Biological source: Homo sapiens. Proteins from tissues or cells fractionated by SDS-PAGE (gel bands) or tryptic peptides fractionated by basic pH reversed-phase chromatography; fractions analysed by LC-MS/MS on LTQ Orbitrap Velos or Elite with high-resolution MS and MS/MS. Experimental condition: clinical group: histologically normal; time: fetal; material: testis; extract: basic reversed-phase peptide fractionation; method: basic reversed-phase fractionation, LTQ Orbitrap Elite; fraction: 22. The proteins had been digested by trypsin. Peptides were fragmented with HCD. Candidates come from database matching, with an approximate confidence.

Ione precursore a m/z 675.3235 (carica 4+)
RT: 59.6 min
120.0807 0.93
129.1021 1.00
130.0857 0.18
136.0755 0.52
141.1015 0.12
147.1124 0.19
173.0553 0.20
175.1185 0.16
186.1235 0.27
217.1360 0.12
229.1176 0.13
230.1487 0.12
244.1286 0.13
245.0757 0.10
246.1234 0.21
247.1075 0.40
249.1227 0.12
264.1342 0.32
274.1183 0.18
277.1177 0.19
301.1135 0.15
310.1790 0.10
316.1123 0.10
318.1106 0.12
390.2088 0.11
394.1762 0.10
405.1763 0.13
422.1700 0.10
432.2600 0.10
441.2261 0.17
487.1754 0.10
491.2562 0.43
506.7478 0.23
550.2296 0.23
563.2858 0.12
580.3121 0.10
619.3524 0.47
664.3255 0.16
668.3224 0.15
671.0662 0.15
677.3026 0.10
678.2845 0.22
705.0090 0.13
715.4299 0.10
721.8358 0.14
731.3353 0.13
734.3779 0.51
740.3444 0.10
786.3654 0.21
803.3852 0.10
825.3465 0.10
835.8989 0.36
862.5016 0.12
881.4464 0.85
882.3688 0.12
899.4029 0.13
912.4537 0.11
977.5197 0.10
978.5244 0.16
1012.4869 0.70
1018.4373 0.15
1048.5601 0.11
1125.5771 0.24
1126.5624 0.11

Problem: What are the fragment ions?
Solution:
m/z 120.08: F immonium
m/z 881.45: y7
m/z 1012.49: y8
m/z 136.08: Y immonium
m/z 734.38: y6
m/z 619.35: y5
m/z 491.26: y4
m/z 835.90: y14++
m/z 264.13: a2
m/z 186.12: int GK
m/z 1125.58: y9
m/z 506.75: y8++
m/z 550.23: b4-H2O
m/z 678.28: b5-H2O
m/z 786.37: y13++
m/z 277.12: int FE
m/z 274.12: b2-H2O
m/z 441.23: y7++
m/z 175.12: y1
m/z 664.33: y11++
m/z 668.32: y17+++
m/z 671.07: parent-NH3++++
m/z 721.84: b12++
m/z 229.12: int VE
m/z 405.18: int FEQ
m/z 244.13: int DK
m/z 318.11: int DAM
m/z 563.29: y9++
m/z 249.12: int FE-CO
m/z 230.15: int KT
m/z 882.37: b7-H2O
m/z 390.21: y3
m/z 825.35: b6-H2O
m/z 677.30: b11-H2O++
m/z 316.11: int EDA
m/z 432.26: int FGKV
m/z 422.17: b3-NH3
m/z 245.08: int ED
m/z 310.18: y5++

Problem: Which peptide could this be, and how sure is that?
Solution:
  QYFEQFGKVEDAMLMFDKTTNR (prob. 99%)

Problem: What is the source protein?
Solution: RNA-binding protein Musashi homolog 2 (MSI2, Q96DH6), residues 128 to 149.

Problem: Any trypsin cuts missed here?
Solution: Missed cleavage count: 2; located after K8 and K18.

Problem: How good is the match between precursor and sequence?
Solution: The computed m/z is 675.3215; the error is therefore +3.0 ppm.